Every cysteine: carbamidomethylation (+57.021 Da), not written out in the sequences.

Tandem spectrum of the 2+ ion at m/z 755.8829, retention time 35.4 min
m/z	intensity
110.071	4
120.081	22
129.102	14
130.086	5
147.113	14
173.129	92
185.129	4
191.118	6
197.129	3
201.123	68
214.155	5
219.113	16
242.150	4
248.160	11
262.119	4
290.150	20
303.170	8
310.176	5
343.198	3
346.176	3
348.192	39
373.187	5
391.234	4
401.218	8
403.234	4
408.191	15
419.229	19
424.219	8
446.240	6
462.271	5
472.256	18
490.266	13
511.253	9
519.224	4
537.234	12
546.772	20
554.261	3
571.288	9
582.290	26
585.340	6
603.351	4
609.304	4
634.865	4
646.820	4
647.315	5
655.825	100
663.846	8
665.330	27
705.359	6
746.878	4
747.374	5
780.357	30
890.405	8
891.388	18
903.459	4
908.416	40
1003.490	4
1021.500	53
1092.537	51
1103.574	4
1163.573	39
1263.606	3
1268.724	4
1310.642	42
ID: TVFAALQDKECTK 99%
Modified residues: only the fixed ones; Molecular formula: C65H107N17O22S; Calculated monoisotopic mass: 1509.7497 Da; Intensity explained: 92%; Cleavages seen: 12 of 12; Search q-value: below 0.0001; Species: Sulfurospirillum multivorans
Ions assigned: 147.113 = y1, 248.160 = y2, 408.191 = y3, 537.234 = y4, 665.330 = y5, 780.357 = y6, 908.416 = y7, 1021.500 = y8, 511.253 = y8^2+, 1092.537 = y9, 546.772 = y9^2+, 1163.573 = y10, 582.290 = y10^2+, 1310.642 = y11, 655.825 = y11^2+, 705.359 = y12^2+, 201.123 = b2, 348.192 = b3, 419.229 = b4, 490.266 = b5, 603.351 = b6, 1103.574 = b10, 1263.606 = b11, 129.102 = y1-18, 130.086 = y1-17, 519.224 = y4-18, 647.315 = y5-18, 890.405 = y7-18, 891.388 = y7-17, 1003.490 = y8-18, 646.820 = y11-18^2+, 401.218 = b4-18, 472.256 = b5-18, 585.340 = b6-18, 173.129 = a2, 391.234 = a4, 462.271 = a5, 746.878 = p-18^2+, 747.374 = p-17^2+, 185.129 = int(AL), 191.118 = int(FA-28), 214.155 = int(LQ-28), 219.113 = int(FA), 242.150 = int(LQ), 290.150 = int(FAA), 403.234 = int(FAAL), 120.081 = immonium F

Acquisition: The study's record names Sulfurospirillum multivorans and Sulfurospirillum cavolei NBRC 109482. Experimental condition: material: cells; extract: crude extract, short SDS gel cleanup. enzyme=trypsin. Which instrument and fragmentation? Orbitrap Fusion and HCD.